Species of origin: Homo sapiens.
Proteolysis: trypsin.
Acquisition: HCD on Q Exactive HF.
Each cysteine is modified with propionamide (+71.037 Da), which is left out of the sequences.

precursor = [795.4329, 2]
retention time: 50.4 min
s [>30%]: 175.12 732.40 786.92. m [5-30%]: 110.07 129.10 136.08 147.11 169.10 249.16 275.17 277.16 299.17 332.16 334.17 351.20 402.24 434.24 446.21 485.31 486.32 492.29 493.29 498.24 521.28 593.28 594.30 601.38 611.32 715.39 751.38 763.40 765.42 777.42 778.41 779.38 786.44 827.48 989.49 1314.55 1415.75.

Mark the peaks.
y1 +R 175.12 | y5 601.38 | y7 +PE 827.48 | y8²⁺ +R 492.29 | b2 +PA 169.10 | b3 +Y 332.16 | b6 +FQR 763.40 | b8 +PE 989.49 | b12 1415.75 | precursor-H2O²⁺ 786.44 | precursor-NH3²⁺ 786.92 | internal NAL 299.17 | imm Y 136.08

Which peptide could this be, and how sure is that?
1. PAYFQRPENALKR	99%

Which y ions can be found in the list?
y1, y5, y7 and y8.